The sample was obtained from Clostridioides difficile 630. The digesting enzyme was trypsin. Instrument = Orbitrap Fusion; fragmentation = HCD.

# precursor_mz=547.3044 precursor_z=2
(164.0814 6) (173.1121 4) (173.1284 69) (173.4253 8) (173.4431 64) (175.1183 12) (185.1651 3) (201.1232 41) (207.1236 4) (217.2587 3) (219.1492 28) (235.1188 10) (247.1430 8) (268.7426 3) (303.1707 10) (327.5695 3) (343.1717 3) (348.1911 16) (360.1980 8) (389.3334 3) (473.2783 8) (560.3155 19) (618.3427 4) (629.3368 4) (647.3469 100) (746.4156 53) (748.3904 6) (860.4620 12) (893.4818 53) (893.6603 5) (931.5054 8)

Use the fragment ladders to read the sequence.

Precursor: m/z 547.3044; charge: 2+; neutral mass: 1092.594 Da.

From the C-terminus, the y series, with water plus one proton (19.018) as its origin:
y1 175.1183: +156.1005 = R
y3 360.1980: +185.0797 = a gap that may be A + N, or G + Q (this step gives no order)
y4 473.2783: +113.0803 = L/I
y5 560.3155: +87.0372 = S
y6 647.3469: +87.0314 = S
y7 746.4156: +99.0687 = V
y8 893.4818: +147.0662 = F
From the last y ion up to MH+: 200.12 = a gap that may be L/I + S, or T + V (this step gives no order)

b series, read from the N-terminus, starting from a proton (1.007):
b2 201.1232: +200.1159 = a gap that may be L/I + S, or T + V (this step gives no order)
b3 348.1911: +147.0679 = F

Together the steps give {200.1159}FVSSL{185.0797}R, with each open stretch written as its mass. I and L are not distinguished.

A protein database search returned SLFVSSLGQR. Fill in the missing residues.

Gap 200.1159 -> SL (200.116)
Gap 185.0797 -> GQ (185.080)
Total: 1092.593 Da calculated, 1092.594 Da from the precursor.

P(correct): 99%
Peak labels: 173.1284 a2; 175.1183 y1; 201.1232 b2; 219.1492 FV-CO internal; 247.1430 FV internal; 343.1717 y3-NH3; 348.1911 b3; 360.1980 y3; 473.2783 y4; 560.3155 y5; 629.3368 y6-H2O; 647.3469 y6; 746.4156 y7; 893.4818 y8